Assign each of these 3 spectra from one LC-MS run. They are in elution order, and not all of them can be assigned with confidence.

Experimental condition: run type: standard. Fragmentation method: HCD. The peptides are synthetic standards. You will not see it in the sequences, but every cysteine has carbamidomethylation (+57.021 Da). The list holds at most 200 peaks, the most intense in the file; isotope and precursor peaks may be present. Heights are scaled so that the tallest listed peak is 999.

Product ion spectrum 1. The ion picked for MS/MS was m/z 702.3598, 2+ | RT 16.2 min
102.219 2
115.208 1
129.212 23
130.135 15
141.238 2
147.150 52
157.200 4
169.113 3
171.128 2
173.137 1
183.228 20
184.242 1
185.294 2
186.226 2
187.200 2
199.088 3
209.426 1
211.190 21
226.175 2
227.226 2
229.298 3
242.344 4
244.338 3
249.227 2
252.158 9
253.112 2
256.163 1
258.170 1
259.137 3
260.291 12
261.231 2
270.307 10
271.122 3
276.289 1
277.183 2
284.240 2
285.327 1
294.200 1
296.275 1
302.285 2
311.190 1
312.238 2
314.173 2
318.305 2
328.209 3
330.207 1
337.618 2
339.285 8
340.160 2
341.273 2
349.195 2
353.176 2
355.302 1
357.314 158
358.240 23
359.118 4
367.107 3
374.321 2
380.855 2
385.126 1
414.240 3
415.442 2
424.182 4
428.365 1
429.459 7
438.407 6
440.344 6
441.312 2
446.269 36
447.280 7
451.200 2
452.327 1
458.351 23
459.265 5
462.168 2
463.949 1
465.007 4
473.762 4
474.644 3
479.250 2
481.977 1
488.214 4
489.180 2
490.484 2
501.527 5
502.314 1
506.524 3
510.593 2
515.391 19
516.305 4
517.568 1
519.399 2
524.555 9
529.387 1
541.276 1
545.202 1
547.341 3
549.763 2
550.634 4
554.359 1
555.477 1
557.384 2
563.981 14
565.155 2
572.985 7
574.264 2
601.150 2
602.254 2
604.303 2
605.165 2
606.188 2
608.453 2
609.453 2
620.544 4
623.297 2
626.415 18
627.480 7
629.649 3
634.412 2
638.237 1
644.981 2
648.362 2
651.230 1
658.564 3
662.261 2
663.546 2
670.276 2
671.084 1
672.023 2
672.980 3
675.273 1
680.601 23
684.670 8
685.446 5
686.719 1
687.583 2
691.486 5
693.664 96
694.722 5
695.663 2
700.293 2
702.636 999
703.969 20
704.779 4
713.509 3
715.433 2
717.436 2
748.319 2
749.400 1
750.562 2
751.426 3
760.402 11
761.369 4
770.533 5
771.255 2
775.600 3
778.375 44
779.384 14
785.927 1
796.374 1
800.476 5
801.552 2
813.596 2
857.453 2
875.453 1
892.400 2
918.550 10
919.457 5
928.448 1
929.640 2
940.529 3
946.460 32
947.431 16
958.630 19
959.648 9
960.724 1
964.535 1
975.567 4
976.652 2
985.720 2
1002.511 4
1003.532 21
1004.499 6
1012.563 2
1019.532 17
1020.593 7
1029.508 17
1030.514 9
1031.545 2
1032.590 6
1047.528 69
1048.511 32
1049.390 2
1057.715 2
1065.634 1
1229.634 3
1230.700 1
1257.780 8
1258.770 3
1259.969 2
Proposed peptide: unassigned
Observed mass: 1402.705 Da

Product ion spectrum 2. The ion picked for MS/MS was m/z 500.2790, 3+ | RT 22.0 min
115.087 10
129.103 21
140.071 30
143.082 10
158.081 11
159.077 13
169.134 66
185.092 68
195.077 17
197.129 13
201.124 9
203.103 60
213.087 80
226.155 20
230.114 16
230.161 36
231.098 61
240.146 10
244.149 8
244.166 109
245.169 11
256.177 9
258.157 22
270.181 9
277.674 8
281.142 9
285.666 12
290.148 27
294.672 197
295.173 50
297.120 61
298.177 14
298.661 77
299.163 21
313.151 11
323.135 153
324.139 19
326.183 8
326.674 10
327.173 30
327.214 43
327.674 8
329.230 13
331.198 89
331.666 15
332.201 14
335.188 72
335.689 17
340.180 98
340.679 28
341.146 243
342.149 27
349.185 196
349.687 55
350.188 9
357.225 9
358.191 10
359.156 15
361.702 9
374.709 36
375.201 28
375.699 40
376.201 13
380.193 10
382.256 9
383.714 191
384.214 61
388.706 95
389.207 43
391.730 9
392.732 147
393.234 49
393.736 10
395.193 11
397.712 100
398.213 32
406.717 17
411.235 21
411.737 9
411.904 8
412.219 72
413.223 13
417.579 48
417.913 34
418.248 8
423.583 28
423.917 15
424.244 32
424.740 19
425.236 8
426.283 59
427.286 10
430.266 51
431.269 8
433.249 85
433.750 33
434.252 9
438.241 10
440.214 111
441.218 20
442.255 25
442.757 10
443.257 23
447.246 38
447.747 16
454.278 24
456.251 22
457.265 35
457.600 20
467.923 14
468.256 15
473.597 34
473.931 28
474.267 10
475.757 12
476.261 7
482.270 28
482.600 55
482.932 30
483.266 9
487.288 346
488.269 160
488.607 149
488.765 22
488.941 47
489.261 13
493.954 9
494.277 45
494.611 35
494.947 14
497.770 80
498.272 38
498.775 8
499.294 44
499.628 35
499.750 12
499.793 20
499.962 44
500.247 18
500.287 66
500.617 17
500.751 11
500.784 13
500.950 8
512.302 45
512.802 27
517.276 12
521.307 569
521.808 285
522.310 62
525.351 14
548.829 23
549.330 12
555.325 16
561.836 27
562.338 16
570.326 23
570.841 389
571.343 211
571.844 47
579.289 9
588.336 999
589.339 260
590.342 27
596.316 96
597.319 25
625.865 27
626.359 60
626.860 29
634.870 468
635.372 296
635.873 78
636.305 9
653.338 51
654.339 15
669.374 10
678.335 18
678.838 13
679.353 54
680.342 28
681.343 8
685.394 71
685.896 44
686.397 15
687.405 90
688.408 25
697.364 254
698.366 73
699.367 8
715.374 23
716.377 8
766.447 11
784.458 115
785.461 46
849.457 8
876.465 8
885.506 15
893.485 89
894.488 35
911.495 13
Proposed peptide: ETQVRTPVTGVSPK
Probability: 99%
Precursor error: +0.0 ppm
Bonds covered: 12 of 13
Observed mass: 1497.815 Da
Residues the ladder does not order: P13-K14
Assignments: y6 (588.336), y10²⁺ (521.307), y12²⁺ (634.870), y11²⁺ (570.841), y5 (487.288), y12²⁺ M+1 (635.372), y10²⁺ M+1 (521.808), y6 M+1 (589.339), b6-H2O (697.364), b3-H2O (341.146), y11²⁺ M+1 (571.343), y6²⁺ (294.672), b6-H2O²⁺ (349.185), y8²⁺ (392.732), y8 (784.458), b4-H2O (440.214), y2 (244.166), b7-H2O²⁺ (397.712), b5-H2O (596.316), y7 (687.405), y3 (331.198), b8-H2O (893.485), b9-H2O²⁺ (497.770), b2-H2O (213.087), y12²⁺ M+2 (635.873), b5-H2O²⁺ (298.661), b6-H2O M+1 (698.366), y13²⁺ (685.394), int SP (185.092), int PV-CO (169.134), y10²⁺ M+2 (522.310), b2 (231.098), y12-NH3²⁺ (626.359), a2 (203.103), b6-H2O²⁺ M+1 (349.687), y4 (430.266), y6²⁺ M+1 (295.173), y8²⁺ M+1 (393.234), y11²⁺ M+2 (571.844), y8 M+1 (785.461), y10-H2O²⁺ (512.302), prec-H2O³⁺ (494.277), y13²⁺ M+1 (685.896), b9-H2O²⁺ M+1 (498.272), b8-H2O²⁺ (447.246), int RT-CO (230.161), prec-H2O³⁺ M+1 (494.611), y13³⁺ (457.265), b8-H2O M+1 (894.488), b7-H2O²⁺ M+1 (398.213), y12-NH3²⁺ M+1 (626.860), y12³⁺ (423.583), y6 M+2 (590.342), y11-H2O²⁺ (561.836), y12-H2O²⁺ (625.865), y10-H2O²⁺ M+1 (512.802), b3-H2O M+1 (342.149), b5-H2O M+1 (597.319), y7 M+1 (688.408), int VRTP (454.278), b6 (715.374), y6-H2O (570.326), b8²⁺ (456.251), int RT (258.157), y1-H2O (129.103), b5-H2O²⁺ M+1 (299.163), b4-H2O M+1 (441.218), y2-H2O (226.155), y13³⁺ M+1 (457.600), b7²⁺ (406.717), y11-H2O²⁺ M+1 (562.338), b8-H2O²⁺ M+1 (447.747), int TQ (230.114), y12³⁺ M+1 (423.917), y9 (885.506), b3 (359.156), y13²⁺ M+2 (686.397), y3 M+1 (332.201), prec-H2O³⁺ M+2 (494.947), int TPV (298.177), int PV (197.129), int TG (159.077), b8 (911.495), y6-H2O²⁺ (285.666), y8-H2O (766.447), y2 M+1 (245.169), y8²⁺ M+2 (393.736), int RT-H2O (240.146), b6²⁺ (358.191), int VT (201.124), int VRT (357.225), b6-H2O²⁺ M+2 (350.188), int VR (256.177), b6-H2O M+2 (699.367), y4 M+1 (431.269), b9-H2O²⁺ M+2 (498.775), y5²⁺ (244.149), b6 M+1 (716.377)

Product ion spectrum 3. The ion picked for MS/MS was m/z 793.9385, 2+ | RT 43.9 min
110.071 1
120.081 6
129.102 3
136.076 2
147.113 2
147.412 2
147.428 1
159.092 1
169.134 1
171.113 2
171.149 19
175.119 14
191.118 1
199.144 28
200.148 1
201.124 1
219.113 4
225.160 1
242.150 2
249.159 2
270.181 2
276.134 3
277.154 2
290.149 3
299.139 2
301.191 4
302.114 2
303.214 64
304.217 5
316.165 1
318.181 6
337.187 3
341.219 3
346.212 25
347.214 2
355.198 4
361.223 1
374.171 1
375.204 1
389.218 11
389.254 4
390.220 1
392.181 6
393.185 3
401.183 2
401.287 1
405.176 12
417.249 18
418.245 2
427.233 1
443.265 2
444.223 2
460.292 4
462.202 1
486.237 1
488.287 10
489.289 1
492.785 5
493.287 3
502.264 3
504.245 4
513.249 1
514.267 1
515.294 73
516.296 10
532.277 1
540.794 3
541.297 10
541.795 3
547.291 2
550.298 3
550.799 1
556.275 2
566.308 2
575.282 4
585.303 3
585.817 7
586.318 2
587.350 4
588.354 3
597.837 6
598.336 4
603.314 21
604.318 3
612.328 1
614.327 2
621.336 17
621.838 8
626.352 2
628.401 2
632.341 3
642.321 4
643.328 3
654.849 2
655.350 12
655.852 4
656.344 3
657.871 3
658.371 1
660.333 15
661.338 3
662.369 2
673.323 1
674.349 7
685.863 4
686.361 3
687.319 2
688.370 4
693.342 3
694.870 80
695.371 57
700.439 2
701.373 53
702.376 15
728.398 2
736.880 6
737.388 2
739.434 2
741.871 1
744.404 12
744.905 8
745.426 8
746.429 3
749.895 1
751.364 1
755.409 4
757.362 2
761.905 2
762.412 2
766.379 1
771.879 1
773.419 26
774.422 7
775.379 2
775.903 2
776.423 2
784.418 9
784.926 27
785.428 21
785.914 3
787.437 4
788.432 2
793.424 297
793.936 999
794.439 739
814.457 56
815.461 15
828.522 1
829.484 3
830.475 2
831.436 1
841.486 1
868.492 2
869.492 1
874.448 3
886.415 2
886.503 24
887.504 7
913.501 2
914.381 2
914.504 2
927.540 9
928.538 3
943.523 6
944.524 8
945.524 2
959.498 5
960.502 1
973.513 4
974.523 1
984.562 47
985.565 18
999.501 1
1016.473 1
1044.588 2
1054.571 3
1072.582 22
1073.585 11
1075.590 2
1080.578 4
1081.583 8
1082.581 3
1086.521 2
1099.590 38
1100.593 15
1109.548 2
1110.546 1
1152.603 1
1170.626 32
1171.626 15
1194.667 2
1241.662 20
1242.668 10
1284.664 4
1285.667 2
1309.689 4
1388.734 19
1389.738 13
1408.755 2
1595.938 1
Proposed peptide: VVFAADGILWPDKR
Probability: 99%
Precursor error: +0.5 ppm
Bonds covered: 13 of 13
Observed mass: 1585.862 Da
Residues the ladder does not order: none
Assignments: prec²⁺ (793.936), prec²⁺ M+1 (794.439), y12²⁺ (694.870), y4 (515.294), y2 (303.214), y12²⁺ M+1 (695.371), y6 (814.457), y5 (701.373), y8 (984.562), y9 (1099.590), y10 (1170.626), b2 (199.144), prec-H2O²⁺ (784.926), b8 (773.419), b3 (346.212), b9 (886.503), b10 (1072.582), b6 (603.314), prec-H2O²⁺ M+1 (785.428), y11 (1241.662), y12 (1388.734), a2 (171.149), y8 M+1 (985.565), b4 (417.249), y11²⁺ (621.336), y10 M+1 (1171.626), y9 M+1 (1100.593), b7 (660.333), y6 M+1 (815.461), y5 M+1 (702.376), y1 (175.119), y12 M+1 (1389.738), y13²⁺ (744.404), int FAAD (405.176), b10 M+1 (1073.585), int VFAA (389.218), y9-H2O²⁺ (541.297), y4 M+1 (516.296), b5 (488.287), y11 M+1 (1242.668), y7 (927.540), y11²⁺ M+1 (621.838), y9-H2O (1081.583), a8 (745.426), y13²⁺ M+1 (744.905), b8 M+1 (774.422), y10²⁺ (585.817), b9 M+1 (887.504), immonium F (120.081), int VFA (318.181), y8²⁺ (492.785), y2 M+1 (304.217), int FA (219.113), b7-H2O (642.321), a4 (389.254), b12 (1284.664), a5 (460.292), b8-H2O (755.409), y12-H2O²⁺ (685.863), b6 M+1 (604.318), y9-H2O²⁺ M+1 (541.795), b7 M+1 (661.338), y12-H2O²⁺ M+1 (686.361), y9-H2O M+1 (1082.581), b7-H2O M+1 (643.328), y8²⁺ M+1 (493.287), y7 M+1 (928.538), y9²⁺ (550.298), int FAA (290.149), a7 (632.341), b10-H2O (1054.571), b6-H2O (585.303), a8 M+1 (746.429), b9-H2O (868.492), b3 M+1 (347.214), y3 (418.245), a10 (1044.588), y10²⁺ M+1 (586.318), b12 M+1 (1285.667), int GI (171.113), int FA-CO (191.118), b9-H2O M+1 (869.492), b5 M+1 (489.289), int VFAA M+1 (390.220), y9²⁺ M+1 (550.799), b2 M+1 (200.148), immonium W (159.092), y11-H2O²⁺ (612.328)